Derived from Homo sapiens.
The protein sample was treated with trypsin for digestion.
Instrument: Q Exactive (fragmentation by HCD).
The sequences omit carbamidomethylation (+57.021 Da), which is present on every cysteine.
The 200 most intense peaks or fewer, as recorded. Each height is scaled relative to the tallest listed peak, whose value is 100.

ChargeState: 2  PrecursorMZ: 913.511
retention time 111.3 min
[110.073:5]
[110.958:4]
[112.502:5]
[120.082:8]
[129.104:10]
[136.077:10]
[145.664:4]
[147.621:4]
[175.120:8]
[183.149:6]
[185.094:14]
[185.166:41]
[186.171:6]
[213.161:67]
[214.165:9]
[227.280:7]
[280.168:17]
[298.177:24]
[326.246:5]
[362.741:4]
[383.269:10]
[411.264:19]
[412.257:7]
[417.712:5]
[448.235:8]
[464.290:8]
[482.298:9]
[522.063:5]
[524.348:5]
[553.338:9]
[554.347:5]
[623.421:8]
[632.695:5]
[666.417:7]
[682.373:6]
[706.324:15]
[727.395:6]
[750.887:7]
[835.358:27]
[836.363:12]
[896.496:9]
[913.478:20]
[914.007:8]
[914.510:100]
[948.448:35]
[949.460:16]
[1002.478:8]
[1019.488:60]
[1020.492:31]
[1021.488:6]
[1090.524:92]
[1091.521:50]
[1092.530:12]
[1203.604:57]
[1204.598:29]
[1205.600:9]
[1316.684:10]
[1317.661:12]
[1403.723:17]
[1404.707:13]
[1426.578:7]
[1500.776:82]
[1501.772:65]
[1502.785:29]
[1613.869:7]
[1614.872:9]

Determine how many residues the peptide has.
16 amino acid residues.

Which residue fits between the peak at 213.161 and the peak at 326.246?
Difference 113.085, in line with leucine or isoleucine (L/I) (residue mass 113.084).

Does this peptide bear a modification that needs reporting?
No, none to report.

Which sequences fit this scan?
LVLPSLLAALEEESWR (confidence 0.99)

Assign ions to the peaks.
y9 1090.52
y13 1500.78
b2 213.16
y13+i 1501.77
y8 1019.49
y10 1203.60
y9+i 1091.52
a2 185.17
y7 948.45
y8+i 1020.49
y10+i 1204.60
y13+2i 1502.79
y6 835.36
internal LPS 298.18
internal LPSL 411.26
y12 1403.72
internal LPS-H2O 280.17
y7+i 949.46
y5 706.32
internal PS 185.09
y9+2i 1092.53
y6+i 836.36
y11 1316.68
y14+i 1614.87
b2+i 214.17
internal PSLLA 482.30
internal PSLLAA 553.34
y10+2i 1205.60
b6 623.42
y1 175.12
y8-NH3 1002.48
y3 448.24
y14 1613.87
y13²⁺ 750.89
a2+i 186.17
y8+2i 1021.49
b3 326.25

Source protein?
Stalled ribosome sensor GCN1 (GCN1, Q92616), residues 1497 to 1512.

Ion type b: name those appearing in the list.
b2, b3 and b6.